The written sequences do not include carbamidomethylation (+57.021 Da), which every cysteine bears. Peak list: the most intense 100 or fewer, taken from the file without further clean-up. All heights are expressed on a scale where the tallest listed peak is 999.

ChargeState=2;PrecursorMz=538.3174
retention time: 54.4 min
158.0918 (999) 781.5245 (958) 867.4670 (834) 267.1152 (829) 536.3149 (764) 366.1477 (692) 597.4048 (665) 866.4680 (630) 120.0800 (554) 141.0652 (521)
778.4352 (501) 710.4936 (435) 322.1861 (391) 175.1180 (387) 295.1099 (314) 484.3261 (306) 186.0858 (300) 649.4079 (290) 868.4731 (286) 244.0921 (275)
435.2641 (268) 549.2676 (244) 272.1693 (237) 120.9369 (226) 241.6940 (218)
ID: M(ox)FAILVLPR
Chance of being right: 90%
Modifications: oxidation on M1 | Calculated mass: 1074.6260 Da | Precursor error: -5.3 ppm | Explained intensity: 53% | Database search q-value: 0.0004 | Protein: Kinetochore-associated protein rod-1 (rod-1, Q20849) | Residues: 299-307 | Taxon: Caenorhabditis elegans | Order taken from the database: M1-F2, V6-L7
Explained peaks:
120.0800: Imm-F
158.0918: y1-NH3
175.1180: y1
267.1152: a2
272.1693: y2
295.1099: b2
366.1477: b3
484.3261: y4
597.4048: y5
710.4936: y6
781.5245: y7

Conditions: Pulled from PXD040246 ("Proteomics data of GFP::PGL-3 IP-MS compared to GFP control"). The analysed material came from Caenorhabditis elegans. Conditions of this sample: material: embryos; treatment: heat stress (26 °C); extract: GFP-Trap immunoprecipitation. Protease used: trypsin. Acquisition details: instrument Orbitrap Exploris 480, fragmentation HCD.